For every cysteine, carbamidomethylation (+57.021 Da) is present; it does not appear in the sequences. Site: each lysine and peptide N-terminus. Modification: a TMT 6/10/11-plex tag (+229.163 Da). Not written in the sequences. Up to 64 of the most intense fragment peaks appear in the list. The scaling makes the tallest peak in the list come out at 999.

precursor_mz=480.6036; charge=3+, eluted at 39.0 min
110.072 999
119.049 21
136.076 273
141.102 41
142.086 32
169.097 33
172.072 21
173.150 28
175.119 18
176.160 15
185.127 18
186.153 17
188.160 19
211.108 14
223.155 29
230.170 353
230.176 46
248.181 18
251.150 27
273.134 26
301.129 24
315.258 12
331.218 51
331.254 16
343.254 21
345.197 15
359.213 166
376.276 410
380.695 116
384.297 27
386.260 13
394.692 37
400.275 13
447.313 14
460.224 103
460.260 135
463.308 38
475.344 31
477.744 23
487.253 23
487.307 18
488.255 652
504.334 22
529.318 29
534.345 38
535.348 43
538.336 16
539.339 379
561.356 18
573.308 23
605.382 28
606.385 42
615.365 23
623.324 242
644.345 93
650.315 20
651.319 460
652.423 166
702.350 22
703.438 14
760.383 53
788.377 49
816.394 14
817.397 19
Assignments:
  376.276 y1
  539.339 y2
  652.423 y3
  359.213 b1
  488.255 b2
  651.319 b3
  788.377 b4
  394.692 b4++
  331.218 a1
  460.260 a2
  623.324 a3
  760.383 a4
  223.155 internal-HL-CO
  251.150 internal-HL
  273.134 internal-YH-CO
  301.129 internal-YH
  110.072 imm. H
  136.076 imm. Y
  230.170 tag ion
Hits: {"EEYHLYK": "confident"}
PTMs: only the fixed ones | Molecular formula: C62[13C]8H104N12[15N]2O18 | Calculated mass: 1438.7862 Da | Precursor error: +1.9 ppm | Share of listed intensity explained: 78% | Bond coverage: 6 of 6 | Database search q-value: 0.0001 | Protein match: Envoplakin (EVPL, Q92817) | Order not shown by the fragments: none

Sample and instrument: The origin of the sample is Homo sapiens. Experimental condition: run type: fraction series; material: cells; fraction: 3. The protease used was trypsin. Recorded with HCD fragmentation (instrument: Q Exactive HF).